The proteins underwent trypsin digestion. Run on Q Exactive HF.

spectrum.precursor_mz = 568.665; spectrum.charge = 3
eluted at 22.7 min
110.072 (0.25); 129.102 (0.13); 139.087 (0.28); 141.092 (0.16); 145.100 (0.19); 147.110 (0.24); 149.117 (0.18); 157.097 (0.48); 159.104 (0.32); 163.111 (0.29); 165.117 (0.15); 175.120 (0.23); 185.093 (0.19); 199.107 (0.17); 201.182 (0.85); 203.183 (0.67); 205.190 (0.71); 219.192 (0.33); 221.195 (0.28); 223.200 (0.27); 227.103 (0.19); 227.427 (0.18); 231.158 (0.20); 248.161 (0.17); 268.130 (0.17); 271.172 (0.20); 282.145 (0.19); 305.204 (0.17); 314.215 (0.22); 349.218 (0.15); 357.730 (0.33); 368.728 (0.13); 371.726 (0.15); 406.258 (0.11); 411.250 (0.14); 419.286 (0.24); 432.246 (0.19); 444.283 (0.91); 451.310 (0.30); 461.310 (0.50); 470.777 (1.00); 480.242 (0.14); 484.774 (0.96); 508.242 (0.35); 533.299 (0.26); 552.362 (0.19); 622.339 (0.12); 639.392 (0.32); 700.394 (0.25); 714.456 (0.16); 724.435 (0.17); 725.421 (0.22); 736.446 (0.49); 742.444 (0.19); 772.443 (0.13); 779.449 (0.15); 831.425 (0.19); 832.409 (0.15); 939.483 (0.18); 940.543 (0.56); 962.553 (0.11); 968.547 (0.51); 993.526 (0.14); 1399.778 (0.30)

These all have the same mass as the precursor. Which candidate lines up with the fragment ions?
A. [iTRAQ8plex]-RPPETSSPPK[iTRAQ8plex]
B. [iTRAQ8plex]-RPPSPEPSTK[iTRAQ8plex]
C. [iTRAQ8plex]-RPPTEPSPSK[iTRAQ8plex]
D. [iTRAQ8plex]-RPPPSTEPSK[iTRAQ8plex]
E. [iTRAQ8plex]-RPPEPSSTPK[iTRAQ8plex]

Option B. Matched b and y fragment ions: 4 for A, 13 for B, 4 for C, 6 for D and 8 for E.

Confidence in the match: 99%
Marked peaks: 484.77 b(6) 2+, 940.54 a(6), 968.55 b(6), 461.31 b(1), 736.45 y(4), 639.39 y(3), 451.31 y(1), 533.30 b(7) 2+, 725.42 b(4)-NH3, 231.16 b(1) 2+, 271.17 b(2)-NH3 2+, 552.36 y(2), 282.15 int PPS, 742.44 b(4), 724.44 b(4)-H2O, 714.46 a(4), 371.73 b(4) 2+, 411.25 b(5)-H2O 2+, 368.73 y(4) 2+, 622.34 y(9) 2+